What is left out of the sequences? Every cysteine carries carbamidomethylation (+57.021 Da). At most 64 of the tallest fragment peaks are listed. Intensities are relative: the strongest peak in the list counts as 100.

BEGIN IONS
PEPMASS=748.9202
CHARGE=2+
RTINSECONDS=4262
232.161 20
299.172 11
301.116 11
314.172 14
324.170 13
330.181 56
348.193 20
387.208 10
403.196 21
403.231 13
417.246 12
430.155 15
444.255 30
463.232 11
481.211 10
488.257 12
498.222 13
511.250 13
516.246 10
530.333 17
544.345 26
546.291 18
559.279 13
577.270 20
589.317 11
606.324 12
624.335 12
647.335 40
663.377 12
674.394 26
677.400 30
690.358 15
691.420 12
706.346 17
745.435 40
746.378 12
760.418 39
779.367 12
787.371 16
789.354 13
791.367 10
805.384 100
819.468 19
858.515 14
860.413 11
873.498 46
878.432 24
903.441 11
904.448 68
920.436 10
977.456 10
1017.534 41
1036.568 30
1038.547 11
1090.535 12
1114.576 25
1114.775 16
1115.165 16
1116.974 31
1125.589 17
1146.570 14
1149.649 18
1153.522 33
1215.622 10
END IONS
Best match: LSFLYLITGNLDK (99%)
Molecular formula: C71H113N15O20
Precursor error: -1.9 ppm
Matched intensity: 23%
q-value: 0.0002
Precursor neutral mass: 1495.826 Da
Residues whose order the peaks leave open: L1-F3, G9-K13
Matched peaks: {"y6++": 324.170, "b3-H2O+": 330.181, "b3+": 348.193, "y5+": 546.291, "b5-H2O+": 606.324, "b5+": 624.335, "y6+": 647.335, "y7+": 760.418, "y8+": 873.498, "y9+": 1036.568, "y10+": 1149.649}

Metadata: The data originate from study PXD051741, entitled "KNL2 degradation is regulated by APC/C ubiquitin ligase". The biological material was derived from Arabidopsis thaliana. Experimental condition: extract: IgG bead affinity purification, in-gel tryptic digest. The proteins underwent trypsin digestion. MS/MS acquired on maXis.